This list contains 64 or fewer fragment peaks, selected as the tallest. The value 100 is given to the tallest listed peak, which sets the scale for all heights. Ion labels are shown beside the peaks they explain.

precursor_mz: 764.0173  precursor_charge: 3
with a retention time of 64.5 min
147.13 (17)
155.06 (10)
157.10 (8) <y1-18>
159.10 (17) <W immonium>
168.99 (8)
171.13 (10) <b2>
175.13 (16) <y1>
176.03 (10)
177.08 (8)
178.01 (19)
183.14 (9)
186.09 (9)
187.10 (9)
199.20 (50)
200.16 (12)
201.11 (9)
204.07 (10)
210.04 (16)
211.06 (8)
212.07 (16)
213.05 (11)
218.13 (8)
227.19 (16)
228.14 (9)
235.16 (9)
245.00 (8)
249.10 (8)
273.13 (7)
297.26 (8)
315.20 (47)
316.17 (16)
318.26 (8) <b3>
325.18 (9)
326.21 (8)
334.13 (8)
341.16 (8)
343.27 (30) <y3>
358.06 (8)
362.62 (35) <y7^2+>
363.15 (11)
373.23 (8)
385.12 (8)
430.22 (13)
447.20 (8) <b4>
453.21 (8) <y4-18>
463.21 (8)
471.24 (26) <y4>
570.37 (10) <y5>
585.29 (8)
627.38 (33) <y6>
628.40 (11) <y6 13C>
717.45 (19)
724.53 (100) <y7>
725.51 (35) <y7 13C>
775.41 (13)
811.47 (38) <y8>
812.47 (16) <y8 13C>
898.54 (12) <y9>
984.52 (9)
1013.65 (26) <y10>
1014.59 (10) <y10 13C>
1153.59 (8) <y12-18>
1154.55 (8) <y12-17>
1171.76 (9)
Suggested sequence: IGFEWNEDGAGTN[+0.9840]SSPGVQPAR
How sure: fairly high
Also possible: none found
Mods: deamidation on N13; Formula: C98H144N28O36; Calculated mass: 2289.0298 Da; Matched intensity: 48%; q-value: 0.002; Neutral mass: 2289.030 Da; Order not fixed by the main ion series: I1-G2, W5-T12, P20-A21

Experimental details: Proteolytic enzyme: trypsin. Fragmentation | HCD. Fragments were measured at unit resolution, so match them within 0.5 m/z.